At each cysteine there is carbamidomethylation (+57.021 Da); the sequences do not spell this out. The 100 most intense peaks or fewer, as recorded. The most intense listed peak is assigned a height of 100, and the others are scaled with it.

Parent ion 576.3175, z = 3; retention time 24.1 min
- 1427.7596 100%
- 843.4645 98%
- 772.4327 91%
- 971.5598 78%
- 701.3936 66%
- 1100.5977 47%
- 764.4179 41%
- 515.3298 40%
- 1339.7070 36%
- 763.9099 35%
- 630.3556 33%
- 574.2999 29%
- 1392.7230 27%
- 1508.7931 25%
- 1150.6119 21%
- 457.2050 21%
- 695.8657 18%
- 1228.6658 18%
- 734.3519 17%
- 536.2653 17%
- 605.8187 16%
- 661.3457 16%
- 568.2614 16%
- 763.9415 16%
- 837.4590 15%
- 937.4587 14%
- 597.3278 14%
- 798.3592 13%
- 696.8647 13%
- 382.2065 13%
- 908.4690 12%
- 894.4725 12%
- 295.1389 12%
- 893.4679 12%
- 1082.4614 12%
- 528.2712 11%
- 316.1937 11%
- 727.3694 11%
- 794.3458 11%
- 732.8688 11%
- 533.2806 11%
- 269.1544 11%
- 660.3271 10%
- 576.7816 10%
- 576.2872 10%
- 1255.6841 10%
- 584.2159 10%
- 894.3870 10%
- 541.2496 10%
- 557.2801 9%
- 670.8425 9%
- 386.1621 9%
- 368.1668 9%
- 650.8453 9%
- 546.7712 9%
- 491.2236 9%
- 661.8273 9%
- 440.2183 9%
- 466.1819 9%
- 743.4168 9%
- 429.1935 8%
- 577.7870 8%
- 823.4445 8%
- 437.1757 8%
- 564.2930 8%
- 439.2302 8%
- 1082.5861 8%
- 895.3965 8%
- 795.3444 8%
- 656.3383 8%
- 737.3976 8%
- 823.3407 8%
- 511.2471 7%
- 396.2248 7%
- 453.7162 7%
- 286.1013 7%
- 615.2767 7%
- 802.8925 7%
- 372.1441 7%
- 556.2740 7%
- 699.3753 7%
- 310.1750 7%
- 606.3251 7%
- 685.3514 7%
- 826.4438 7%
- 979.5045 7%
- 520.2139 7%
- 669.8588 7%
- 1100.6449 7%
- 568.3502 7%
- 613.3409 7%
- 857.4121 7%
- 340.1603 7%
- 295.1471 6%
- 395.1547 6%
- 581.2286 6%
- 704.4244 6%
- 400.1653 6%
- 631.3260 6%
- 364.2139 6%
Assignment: SLVAQQEKAAADVQLR, probability 99%
Modifications: none
Chemical formula: C73H127N23O25
Monoisotopic mass: 1725.9373 Da
Error: -3.9 ppm
Matched intensity: 48%
Bond coverage: 11 of 15
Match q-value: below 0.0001
Neutral mass: 1725.931 Da
Fragment annotation:
457.21: AQQE internal
515.33: y4
630.36: y5
656.34: b13(2+)
669.86: y12-H2O(2+)
701.39: y6
763.91: y14(2+)
764.42: y14(2+) M+1
772.43: y7
826.44: y8-NH3
843.46: y8
971.56: y9
1082.59: y10-H2O
1100.60: y10
1228.67: y11
1339.71: y12-NH3
1427.76: y13
1508.79: y14-H2O

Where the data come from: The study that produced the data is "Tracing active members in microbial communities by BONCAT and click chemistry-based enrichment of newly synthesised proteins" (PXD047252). The study covers Saccharomyces cerevisiae and Escherichia coli str. K-12 substr. W3110. Sample conditions: extract: newly synthesised protein eluate (amino acid-blocked streptavidin beads). Enzyme used for proteolysis: trypsin. The mass spectrometer used for acquisition was Bruker Daltonics timsTOF series.